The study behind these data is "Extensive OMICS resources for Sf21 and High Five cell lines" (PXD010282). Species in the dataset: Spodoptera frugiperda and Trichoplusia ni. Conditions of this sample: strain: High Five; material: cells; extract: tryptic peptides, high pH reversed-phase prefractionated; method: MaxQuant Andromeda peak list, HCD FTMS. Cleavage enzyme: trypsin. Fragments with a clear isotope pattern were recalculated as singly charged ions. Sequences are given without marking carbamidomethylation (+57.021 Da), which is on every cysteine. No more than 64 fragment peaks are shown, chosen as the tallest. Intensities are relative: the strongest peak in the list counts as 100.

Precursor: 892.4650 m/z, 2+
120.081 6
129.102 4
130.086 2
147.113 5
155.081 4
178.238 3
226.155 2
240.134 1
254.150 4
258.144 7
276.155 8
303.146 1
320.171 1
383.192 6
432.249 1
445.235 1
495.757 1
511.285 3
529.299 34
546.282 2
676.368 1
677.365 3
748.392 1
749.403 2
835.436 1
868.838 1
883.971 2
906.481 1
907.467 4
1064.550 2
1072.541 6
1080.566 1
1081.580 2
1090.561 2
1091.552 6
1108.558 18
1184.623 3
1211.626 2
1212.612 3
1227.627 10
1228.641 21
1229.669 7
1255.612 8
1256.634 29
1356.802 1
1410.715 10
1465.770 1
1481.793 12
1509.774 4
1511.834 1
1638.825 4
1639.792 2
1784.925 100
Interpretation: YRVESLSATTFPGVEK - 99%
Modified residues: none | Formula: C80H126N20O26 | Calculated mass: 1782.9152 Da | Bond coverage: 9 of 15
Fragment annotation:
  120.081 imm. F
  129.102 y1-H2O
  130.086 y1-NH3
  147.113 y1
  254.150 internal PGV
  258.144 y2-H2O
  276.155 y2
  303.146 b2-NH3
  320.171 b2
  383.192 internal PGVE
  432.249 y4
  495.757 b9-NH3²⁺
  511.285 y5-H2O
  529.299 y5
  546.282 b10-NH3²⁺
  676.368 y6
  748.392 b6
  835.436 b7
  906.481 b8
  1080.566 a10
  1090.561 b10-H2O
  1091.552 b10-NH3
  1108.558 b10
  1227.627 a11
  1255.612 b11